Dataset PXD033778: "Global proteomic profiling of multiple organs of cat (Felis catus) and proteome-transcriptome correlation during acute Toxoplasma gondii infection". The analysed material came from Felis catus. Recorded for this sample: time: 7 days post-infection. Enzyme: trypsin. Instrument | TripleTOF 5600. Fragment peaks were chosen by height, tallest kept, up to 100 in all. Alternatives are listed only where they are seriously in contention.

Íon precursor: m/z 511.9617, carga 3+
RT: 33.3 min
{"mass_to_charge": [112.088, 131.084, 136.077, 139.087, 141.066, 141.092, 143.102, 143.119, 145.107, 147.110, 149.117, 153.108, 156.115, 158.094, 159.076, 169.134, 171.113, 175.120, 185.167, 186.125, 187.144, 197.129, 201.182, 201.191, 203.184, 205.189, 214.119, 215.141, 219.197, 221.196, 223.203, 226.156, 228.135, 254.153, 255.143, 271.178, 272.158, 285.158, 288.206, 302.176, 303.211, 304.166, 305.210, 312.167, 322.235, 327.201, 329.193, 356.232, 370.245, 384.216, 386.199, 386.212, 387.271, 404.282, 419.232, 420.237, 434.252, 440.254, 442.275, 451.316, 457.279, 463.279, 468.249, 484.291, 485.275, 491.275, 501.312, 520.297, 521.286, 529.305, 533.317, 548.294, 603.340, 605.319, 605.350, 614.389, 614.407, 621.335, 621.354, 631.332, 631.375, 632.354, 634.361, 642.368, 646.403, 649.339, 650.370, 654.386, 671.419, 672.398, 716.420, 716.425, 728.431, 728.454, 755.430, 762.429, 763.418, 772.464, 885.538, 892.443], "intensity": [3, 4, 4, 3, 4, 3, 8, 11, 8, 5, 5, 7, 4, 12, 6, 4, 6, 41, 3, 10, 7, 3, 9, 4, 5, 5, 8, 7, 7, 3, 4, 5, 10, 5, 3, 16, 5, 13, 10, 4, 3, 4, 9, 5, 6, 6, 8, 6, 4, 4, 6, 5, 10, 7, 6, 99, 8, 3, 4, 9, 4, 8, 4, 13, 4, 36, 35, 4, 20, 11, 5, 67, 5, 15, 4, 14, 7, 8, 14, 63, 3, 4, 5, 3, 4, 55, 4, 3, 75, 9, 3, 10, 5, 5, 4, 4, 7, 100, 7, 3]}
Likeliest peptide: [iTRAQ8plex]-DAGTITGLNVLR, 90%
Modified residues: an iTRAQ 8-plex tag on the N-terminus
Chemical formula: C59[13C]7H116N19[15N]O21
Error: -12.8 ppm
Matched intensity: 66%
Backbone bonds with an ion: 11 of 11
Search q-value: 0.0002
Interpreted peaks: 112.088 -> immonium R-NH3, 141.066 -> int GT-H2O, 143.119 -> int GL-CO, 158.094 -> y1-NH3, 159.076 -> int GT, 171.113 -> int GL, 175.120 -> y1, 186.125 -> int NV-CO, 214.119 -> int NV, 228.135 -> int LN, 271.178 -> y2-NH3, 272.158 -> int GTI, 288.206 -> y2, 305.210 -> tag ion, 327.201 -> int LNV, 370.245 -> y3-NH3, 386.199 -> int TGLN, 387.271 -> y3, 420.237 -> b1, 463.279 -> a2, 484.291 -> y4-NH3, 491.275 -> b2, 501.312 -> y4, 520.297 -> a3, 548.294 -> b3, 614.407 -> y5, 631.332 -> b4-H2O, 649.339 -> b4, 654.386 -> y6-NH3, 671.419 -> y6, 755.430 -> y7-NH3, 762.429 -> b5, 772.464 -> y7, 885.538 -> y8